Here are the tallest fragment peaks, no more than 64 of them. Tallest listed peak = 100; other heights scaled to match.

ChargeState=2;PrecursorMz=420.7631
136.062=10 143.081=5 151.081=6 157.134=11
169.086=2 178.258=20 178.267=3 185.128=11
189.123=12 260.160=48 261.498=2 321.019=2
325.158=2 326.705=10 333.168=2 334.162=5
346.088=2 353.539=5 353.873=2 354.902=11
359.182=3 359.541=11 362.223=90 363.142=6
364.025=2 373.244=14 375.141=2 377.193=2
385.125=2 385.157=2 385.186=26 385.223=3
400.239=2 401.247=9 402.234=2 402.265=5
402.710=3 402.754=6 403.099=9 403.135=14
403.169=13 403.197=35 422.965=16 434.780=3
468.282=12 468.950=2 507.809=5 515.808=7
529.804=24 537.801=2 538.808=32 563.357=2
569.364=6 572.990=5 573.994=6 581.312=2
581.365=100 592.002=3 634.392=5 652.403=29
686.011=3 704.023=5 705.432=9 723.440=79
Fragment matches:
mz,ion
189.12,y2
260.16,y3
373.24,y4
569.36,y6
185.13,b2
468.28,b5
581.37,b6
652.40,b7
723.44,b8
563.36,b6-H2O
634.39,b7-H2O
705.43,b8-H2O
157.13,a2
143.08,int. AA
ID: IASPVIAAV, 98%
Formula: C39H69N9O11 | Calculated monoisotopic mass: 839.5117 Da | Precursor error: -0.0 ppm | Explained intensity: 43% | Bond coverage: 6 of 8 | Source protein: E3 ubiquitin-protein ligase RNF19B (RNF19B, Q6ZMZ0) | Species: Homo sapiens | Measured neutral mass: 839.512 Da

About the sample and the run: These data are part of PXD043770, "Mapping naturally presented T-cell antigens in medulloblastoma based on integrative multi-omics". The material is from Homo sapiens. The sample: material: brain tumor tissue; clinical group: medulloblastoma; extract: HLA class I immunoprecipitation (W6/32). The samples were not digested with a protease. Instrument used: Orbitrap Fusion Lumos. Fragmentation used: CID.